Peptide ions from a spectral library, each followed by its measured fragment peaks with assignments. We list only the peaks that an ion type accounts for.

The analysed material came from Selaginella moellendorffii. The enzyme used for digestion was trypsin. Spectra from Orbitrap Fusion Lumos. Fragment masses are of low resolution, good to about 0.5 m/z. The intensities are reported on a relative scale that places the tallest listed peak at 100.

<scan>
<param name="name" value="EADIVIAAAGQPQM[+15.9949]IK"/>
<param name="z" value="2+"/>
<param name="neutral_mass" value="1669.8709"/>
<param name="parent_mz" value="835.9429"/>
<mz>632.52 633.52 641.44 684.66 712.62 760.60 783.72 784.63 817.63 818.66 854.66 888.62 889.77 911.74 912.69 959.82 960.68 1030.76 1031.75 1039.71 1040.72 1143.77 1144.87 1411.95</mz>
<RelativeIntensity>77 11 9 8 12 25 27 10 100 44 35 31 11 17 8 21 11 13 8 44 18 13 7 7</RelativeIntensity>
<label>"y(5)" "y(5) iso1" "b(6)" "a(7)" "b(7)" "y(6)" "b(8)" "b(8) iso1" "y(7)" "y(7) iso1" "b(9)" "y(8)" "y(8) iso1" "b(10)" "b(10) iso1" "y(9)" "y(9) iso1" "y(10)" "y(10) iso1" "b(11)" "b(11) iso1" "y(11)" "y(11) iso1" "b(14)"</label>
</scan>
Estimated probability: 0.99

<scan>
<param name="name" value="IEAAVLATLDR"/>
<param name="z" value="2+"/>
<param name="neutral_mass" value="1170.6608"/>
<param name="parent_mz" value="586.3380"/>
<mz>215.26 243.20 290.23 314.26 385.35 403.39 456.46 466.44 484.44 485.41 504.42 505.41 557.53 575.51 577.70 597.50 598.48 668.57 669.56 688.58 689.55 751.57 752.62 769.63 787.69 788.66 858.71 859.70 864.70 865.67 882.73 883.66 911.73 929.74 930.69</mz>
<RelativeIntensity>5 11 9 12 15 15 10 6 46 9 40 7 4 62 59 17 5 26 8 100 31 8 4 12 38 13 20 7 9 4 11 4 5 66 29</RelativeIntensity>
<label>"a(2)" "b(2)" "y(2)" "b(3)" "b(4)" "y(3)" "a(5) or y(9)-18^2" "b(5)-18" "b(5)" "b(5) iso1" "y(4)" "y(4) iso1" "y(5)-18" "y(5)" "p-18^2" "b(6)" "b(6) iso1" "b(7)" "b(7) iso1" "y(6)" "y(6) iso1" "b(8)-18" "b(8)-18 iso1" "b(8)" "y(7)" "y(7) iso1" "y(8)" "y(8) iso1" "b(9)-18" "b(9)-18 iso1" "b(9)" "b(9) iso1" "y(9)-18" "y(9)" "y(9) iso1"</label>
</scan>
Estimated probability: 0.99

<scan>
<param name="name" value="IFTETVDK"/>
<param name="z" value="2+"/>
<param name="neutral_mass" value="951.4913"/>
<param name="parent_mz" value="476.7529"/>
<mz>233.22 261.25 468.04 591.43 692.49 693.47 839.62 840.69</mz>
<RelativeIntensity>8 9 100 3 48 14 5 2</RelativeIntensity>
<label>"a(2)" "b(2)" "p-18^2" "y(5)" "y(6)" "y(6) iso1" "y(7)" "y(7) iso1"</label>
</scan>
Estimated probability: 0.99

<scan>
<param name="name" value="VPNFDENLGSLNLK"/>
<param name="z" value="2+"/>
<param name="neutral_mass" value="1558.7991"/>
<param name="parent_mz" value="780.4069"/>
<mz>631.62 731.23 744.69 745.72 858.72 929.73 987.73 988.88 1102.83 1103.82 1249.90 1250.94 1363.97 1364.98</mz>
<RelativeIntensity>22 100 29 12 12 11 20 8 25 10 16 8 16 9</RelativeIntensity>
<label>"y(6)" "y(13)^2" "y(7)" "y(7) iso1" "y(8)" "b(8)" "y(9)" "y(9) iso1" "y(10)" "y(10) iso1" "y(11)" "y(11) iso1" "y(12)" "y(12) iso1"</label>
</scan>
Estimated probability: 0.99

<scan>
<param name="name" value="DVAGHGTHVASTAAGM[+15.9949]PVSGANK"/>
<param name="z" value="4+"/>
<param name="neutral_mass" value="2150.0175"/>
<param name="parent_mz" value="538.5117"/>
<mz>336.88 445.18 476.41 477.39 494.28 559.70 575.44 638.74 667.17 672.53 673.48 740.72</mz>
<RelativeIntensity>21 14 15 4 100 10 2 10 83 66 26 64</RelativeIntensity>
<label>"y(7)^2" "b(15)^3" "y(5)" "y(5) iso1" "b(16)^3" "b(18)^3" "y(6)" "b(14)^2" "b(15)^2" "y(7)" "y(7) iso1" "b(16)^2"</label>
</scan>
Estimated probability: 0.99